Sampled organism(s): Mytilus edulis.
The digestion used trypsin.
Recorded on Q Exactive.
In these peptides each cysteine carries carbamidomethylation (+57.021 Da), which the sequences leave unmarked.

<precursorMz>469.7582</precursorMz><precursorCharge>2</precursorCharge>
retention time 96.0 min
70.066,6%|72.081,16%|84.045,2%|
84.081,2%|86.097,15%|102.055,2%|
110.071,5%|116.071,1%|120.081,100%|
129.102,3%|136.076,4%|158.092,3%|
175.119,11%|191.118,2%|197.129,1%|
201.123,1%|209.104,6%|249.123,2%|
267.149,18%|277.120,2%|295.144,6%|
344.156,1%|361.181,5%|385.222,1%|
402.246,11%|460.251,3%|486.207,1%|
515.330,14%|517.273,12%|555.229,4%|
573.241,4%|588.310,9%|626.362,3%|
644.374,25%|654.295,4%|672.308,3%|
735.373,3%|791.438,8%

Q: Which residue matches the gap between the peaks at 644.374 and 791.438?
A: Here the gap is 147.064, a match for phenylalanine (F) with its residue mass of 147.068.

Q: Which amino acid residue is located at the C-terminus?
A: Arginine, written R.

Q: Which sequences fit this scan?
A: {"FFELGGLR": "99%"}

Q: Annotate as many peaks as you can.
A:
175.12 → y1
402.25 → y4
515.33 → y5
644.37 → y6
791.44 → y7
295.14 → b2
158.09 → y1-NH3
385.22 → y4-NH3
626.36 → y6-H2O
267.15 → a2
249.12 → internal-FE-CO
277.12 → internal-FE
84.05 → immonium E-H2O
86.10 → immonium L/I
102.06 → immonium E
120.08 → immonium F

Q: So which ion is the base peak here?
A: m/z 120.081 = immonium F; the immonium ion of phenylalanine.

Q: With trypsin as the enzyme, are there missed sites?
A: No, none.